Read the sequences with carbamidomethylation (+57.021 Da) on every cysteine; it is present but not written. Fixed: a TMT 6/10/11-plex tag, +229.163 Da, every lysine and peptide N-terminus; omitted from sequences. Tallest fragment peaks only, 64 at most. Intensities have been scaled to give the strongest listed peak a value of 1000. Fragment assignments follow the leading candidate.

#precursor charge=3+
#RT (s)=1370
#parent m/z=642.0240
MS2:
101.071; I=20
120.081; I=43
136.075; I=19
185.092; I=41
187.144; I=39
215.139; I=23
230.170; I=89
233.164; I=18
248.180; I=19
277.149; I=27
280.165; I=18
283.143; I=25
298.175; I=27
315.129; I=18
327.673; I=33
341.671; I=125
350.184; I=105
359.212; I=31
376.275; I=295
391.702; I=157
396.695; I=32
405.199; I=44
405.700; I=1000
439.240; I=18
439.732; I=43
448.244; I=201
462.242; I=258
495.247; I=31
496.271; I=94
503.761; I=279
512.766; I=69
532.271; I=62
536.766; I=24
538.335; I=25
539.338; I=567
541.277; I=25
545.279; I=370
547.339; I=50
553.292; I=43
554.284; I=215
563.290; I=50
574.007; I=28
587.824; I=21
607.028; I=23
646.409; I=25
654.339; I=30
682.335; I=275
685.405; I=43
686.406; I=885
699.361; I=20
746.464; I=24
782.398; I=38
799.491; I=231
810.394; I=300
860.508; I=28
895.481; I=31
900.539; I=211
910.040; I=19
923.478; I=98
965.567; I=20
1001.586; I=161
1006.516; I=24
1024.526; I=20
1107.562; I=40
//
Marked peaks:
y1 +K	376.275
y2 +Y	539.338
y3 +F	686.406
y4 +I	799.491
y5 +T	900.539
y6 +T	1001.586
b1 +E	359.212
b2 +H	496.271
b3 +G	553.292
b3++	277.149
b4 +E	682.335
b4++	341.671
b5 +Q	810.394
b5++	405.700
b6 +I	923.478
b6++	462.242
b7 +T	1024.526
b7++	512.766
b8++ +T	563.290
b5-H2O++	396.695
b7-H2O	1006.516
b7-H2O++	503.761
b8-H2O	1107.562
b8-H2O++	554.284
a4	654.339
a5	782.398
a6	895.481
IT-CO internal	187.144
IT internal	215.139
GEQ internal	315.129
immonium Q	101.071
immonium F	120.081
immonium Y	136.075
cleaved tag	230.170
Peptide call: EHGEQITTIFYK
Certainty: very high, 99%
Other contenders: none
PTMs: only the fixed ones
Formula: C83[13C]8H140N18[15N]2O25
Calculated mass: 1923.0508 Da
Bond coverage: 11 of 11
Source protein: nitric oxide dioxygenase (CTHT_0058780, G0SCY1)
Protein's organism: Chaetomium thermophilum

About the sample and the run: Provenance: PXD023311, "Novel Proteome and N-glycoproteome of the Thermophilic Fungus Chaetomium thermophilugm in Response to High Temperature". Organism(s): Thermochaetoides thermophila. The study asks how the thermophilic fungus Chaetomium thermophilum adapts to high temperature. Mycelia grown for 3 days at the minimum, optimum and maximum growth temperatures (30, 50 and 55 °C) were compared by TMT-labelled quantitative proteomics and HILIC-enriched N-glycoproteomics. The digesting enzyme was trypsin. Instrument: Q Exactive Plus; fragmentation: HCD.